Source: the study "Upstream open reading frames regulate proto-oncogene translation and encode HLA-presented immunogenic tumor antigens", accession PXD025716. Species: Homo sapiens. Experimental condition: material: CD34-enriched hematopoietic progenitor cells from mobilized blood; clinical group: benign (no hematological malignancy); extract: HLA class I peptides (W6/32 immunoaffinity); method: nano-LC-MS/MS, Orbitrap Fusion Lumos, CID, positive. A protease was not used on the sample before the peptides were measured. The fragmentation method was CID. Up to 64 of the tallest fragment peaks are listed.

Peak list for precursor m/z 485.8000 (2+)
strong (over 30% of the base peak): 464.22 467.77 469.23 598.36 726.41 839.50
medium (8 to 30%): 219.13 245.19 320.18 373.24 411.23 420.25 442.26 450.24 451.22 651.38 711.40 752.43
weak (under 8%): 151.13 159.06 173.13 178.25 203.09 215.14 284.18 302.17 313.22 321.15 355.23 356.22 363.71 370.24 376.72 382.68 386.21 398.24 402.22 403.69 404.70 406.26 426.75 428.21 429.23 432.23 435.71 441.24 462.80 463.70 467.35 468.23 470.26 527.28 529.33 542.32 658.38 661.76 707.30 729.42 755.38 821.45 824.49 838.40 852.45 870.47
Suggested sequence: KLAEGVQLL, probability 0.99
PTMs: none
Theoretical neutral mass: 969.5859 Da
Precursor mass error: -0.4 ppm
Observed mass: 969.585 Da
Peak identities: 245.19 is y2, 373.24 is y3, 529.33 is y5, 658.38 is y6, 729.42 is y7, 313.22 is b3, 442.26 is b4, 598.36 is b6, 726.41 is b7, 363.71 is b7^2+, 839.50 is b8, 420.25 is b8^2+, 355.23 is y3-H2O, 356.22 is y3-NH3, 711.40 is y7-H2O, 824.49 is y8-H2O, 398.24 is internal GVQL